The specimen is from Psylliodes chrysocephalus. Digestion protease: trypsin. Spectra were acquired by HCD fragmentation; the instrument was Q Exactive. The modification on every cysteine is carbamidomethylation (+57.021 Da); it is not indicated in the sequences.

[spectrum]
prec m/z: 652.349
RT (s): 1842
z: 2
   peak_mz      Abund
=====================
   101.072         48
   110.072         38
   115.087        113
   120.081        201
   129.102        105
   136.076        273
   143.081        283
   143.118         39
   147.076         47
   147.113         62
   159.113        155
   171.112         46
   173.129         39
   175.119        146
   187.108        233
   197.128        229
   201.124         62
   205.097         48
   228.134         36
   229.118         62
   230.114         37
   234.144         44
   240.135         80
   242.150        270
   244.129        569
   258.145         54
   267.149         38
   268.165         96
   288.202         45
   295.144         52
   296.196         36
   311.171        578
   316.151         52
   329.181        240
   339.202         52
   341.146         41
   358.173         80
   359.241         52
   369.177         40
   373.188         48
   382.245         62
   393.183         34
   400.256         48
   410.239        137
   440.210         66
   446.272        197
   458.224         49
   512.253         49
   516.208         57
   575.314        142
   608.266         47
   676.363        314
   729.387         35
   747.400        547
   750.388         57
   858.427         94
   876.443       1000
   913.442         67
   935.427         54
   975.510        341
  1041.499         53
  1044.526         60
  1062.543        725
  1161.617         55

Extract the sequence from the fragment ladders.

Converting the precursor at m/z 652.349 (2+) to neutral mass gives 1302.683 Da.

y ladder as read from the C-terminus, with water plus a proton (19.018) as the base:
y1 175.119: +156.101 = R
y2 288.202: +113.083 = L/I
y3 359.241: +71.039 = A
y4 446.272: +87.031 = S
y5 575.314: +129.042 = E
y6 676.363: +101.049 = T
y7 747.400: +71.037 = A
y8 876.443: +129.043 = E
y9 975.510: +99.067 = V
y10 1062.543: +87.033 = S
y11 1161.617: +99.074 = V
Going from the last y ion to the whole peptide (MH+): 142.07 = maybe A + A

b ladder (N-terminus first), start = proton (1.007):
b2 143.081: +142.074 = maybe A + A
b3 242.150: +99.069 = V
b4 329.181: +87.031 = S
b ion 858.427: +529.246 = a gap (residues unknown)

So far the sequence reads (142.074 Da)VSVEATESALR, with masses in place of the unread parts. L is written for L/I.

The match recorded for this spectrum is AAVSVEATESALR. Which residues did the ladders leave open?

AA weighs 142.074, for the gap of 142.074.
The peptide's calculated mass is 1302.678 Da.

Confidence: 99%
Matched peaks: 115.087: a(2), 143.081: b(2), 143.118: int AV-CO, 159.113: int VS-CO, 171.112: int AV, 175.119: y(1), 187.108: int VS, 201.124: int VE-CO, 229.118: int VE, 240.135: int AVS-H2O, 242.150: b(3), 258.145: int AVS, 288.202: y(2), 311.171: b(4)-H2O, 316.151: int SVE, 329.181: b(4), 359.241: y(3), 410.239: b(5)-H2O, 446.272: y(4), 575.314: y(5), 676.363: y(6), 747.400: y(7), 858.427: b(9), 876.443: y(8), 975.510: y(9), 1044.526: y(10)-H2O, 1062.543: y(10), 1161.617: y(11)